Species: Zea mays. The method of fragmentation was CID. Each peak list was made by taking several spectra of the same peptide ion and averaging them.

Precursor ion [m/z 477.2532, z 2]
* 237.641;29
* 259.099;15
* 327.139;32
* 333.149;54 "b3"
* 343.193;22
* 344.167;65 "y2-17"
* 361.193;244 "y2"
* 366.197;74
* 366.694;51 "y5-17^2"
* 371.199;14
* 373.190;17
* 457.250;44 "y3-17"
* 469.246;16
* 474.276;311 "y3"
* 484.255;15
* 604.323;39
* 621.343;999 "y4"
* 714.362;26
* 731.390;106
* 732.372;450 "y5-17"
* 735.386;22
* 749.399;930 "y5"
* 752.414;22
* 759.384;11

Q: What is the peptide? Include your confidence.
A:
1. GFQFLWR - confident

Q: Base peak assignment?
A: m/z 621.343 is assigned as y4, that is, the last 4 residues (FLWR), charge 1+.

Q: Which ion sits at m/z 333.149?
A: mz=333.149; ion=b3; description=the first 3 residues (GFQ), charge 1+

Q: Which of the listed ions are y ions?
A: y2, y3, y4 and y5.